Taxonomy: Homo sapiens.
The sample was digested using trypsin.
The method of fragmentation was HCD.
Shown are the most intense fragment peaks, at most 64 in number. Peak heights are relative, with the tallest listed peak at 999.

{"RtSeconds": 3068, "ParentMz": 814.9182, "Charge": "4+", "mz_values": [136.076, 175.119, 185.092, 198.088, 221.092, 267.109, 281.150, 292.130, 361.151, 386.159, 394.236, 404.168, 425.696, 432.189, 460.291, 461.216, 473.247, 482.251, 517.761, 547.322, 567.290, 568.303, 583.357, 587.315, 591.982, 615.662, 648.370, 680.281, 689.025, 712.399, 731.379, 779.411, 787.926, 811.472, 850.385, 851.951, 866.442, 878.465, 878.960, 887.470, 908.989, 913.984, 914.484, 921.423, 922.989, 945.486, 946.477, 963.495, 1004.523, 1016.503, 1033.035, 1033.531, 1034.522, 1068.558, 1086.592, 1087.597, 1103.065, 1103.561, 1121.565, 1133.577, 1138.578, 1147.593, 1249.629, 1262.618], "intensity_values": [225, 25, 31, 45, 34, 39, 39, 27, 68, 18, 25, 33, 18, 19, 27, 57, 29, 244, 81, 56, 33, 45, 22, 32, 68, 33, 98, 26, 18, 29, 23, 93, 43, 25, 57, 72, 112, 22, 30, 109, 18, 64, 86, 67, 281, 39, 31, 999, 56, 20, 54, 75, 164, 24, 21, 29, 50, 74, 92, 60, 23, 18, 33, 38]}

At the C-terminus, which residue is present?
Arginine, symbol R.

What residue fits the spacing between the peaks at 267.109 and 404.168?
The peaks are 137.059 apart, matching histidine (H) with residue mass 137.059.

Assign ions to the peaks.
imm(Y) = 136.076; y1+ = 175.119; internal PS = 185.092; internal YG = 221.092; b2+ = 267.109; internal AYG = 292.130; b3-H2O+ = 386.159; b3+ = 404.168; b7++ = 425.696; y4+ = 460.291; b8++ = 461.216; y9-H2O++ = 473.247; y9++ = 482.251; b9++ = 517.761; y5+ = 547.322; b10++ = 567.290; b15+++ = 568.303; b16+++ = 591.982; b17+++ = 615.662; y6+ = 648.370; b5+ = 680.281; b19+++ = 689.025; b13++ = 731.379; y7+ = 779.411; b14++ = 787.926; b7+ = 850.385; b15++ = 851.951; y8+ = 866.442; b16-H2O++ = 878.465; b16-NH3++ = 878.960; b16++ = 887.470; b17-H2O++ = 913.984; b17-NH3++ = 914.484; b8+ = 921.423; b17++ = 922.989; y9-H2O+ = 945.486; y9-NH3+ = 946.477; y9+ = 963.495; b18++ = 1004.523; b9-H2O+ = 1016.503; b19++ = 1033.035; b19++ isotope = 1033.531; b20++ = 1068.558; b21-H2O++ = 1103.065; y11-H2O+ = 1103.561; y11+ = 1121.565; b10+ = 1133.577; b22-H2O++ = 1138.578; b22++ = 1147.593; y13+ = 1249.629; b11+ = 1262.618

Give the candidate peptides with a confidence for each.
  EHHFEGIALVEKALQAAYGASAPSMTSATLR: 98%

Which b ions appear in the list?
b2, b3, b5, b7, b8, b9, b10, b11, b13, b14, b15, b16, b17, b18, b19, b20 and b22.